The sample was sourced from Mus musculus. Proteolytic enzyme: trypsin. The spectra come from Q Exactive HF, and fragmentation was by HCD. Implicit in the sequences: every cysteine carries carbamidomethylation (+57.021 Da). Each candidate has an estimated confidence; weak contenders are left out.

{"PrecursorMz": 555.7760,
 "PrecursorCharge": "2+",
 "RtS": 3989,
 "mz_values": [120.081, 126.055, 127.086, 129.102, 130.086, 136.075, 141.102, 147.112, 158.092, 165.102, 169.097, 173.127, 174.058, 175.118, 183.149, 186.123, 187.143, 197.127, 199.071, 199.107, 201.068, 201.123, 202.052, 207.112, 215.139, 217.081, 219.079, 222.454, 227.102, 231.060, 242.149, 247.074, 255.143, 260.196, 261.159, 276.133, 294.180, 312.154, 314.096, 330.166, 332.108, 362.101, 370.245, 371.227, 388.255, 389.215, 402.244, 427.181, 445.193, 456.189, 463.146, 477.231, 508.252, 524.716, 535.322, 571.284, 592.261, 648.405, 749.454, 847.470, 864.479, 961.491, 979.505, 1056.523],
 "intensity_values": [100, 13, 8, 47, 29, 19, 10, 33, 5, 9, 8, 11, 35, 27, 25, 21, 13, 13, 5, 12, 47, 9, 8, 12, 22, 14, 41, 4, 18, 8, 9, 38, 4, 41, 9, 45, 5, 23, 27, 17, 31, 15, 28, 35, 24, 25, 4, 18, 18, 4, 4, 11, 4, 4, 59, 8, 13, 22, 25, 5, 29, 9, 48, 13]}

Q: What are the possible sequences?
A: MDDTLFQLK (secure, 99%)

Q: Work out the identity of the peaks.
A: 120.081: immonium F, 129.102: y1-18, 130.086: y1-17, 147.112: y1, 187.143: int(TL-28), 197.127: int(TL-18), 199.071: int(DT-18), 215.139: int(TL), 217.081: int(DT), 219.079: a2, 231.060: int(DD), 242.149: int(QL), 247.074: b2, 260.196: y2, 261.159: int(LF), 276.133: int(FQ), 312.154: int(DTL-18), 314.096: int(DDT-18), 330.166: int(DTL), 332.108: int(DDT), 362.101: b3, 370.245: y3-18, 371.227: y3-17, 388.255: y3, 389.215: int(LFQ), 445.193: int(DDTL), 463.146: b4, 477.231: int(DTLF), 535.322: y4, 648.405: y5, 749.454: y6, 864.479: y7, 961.491: y8-18, 979.505: y8

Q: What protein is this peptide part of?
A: Charged multivesicular body protein 1a (Chmp1a, Q921W0), residues 1 to 9.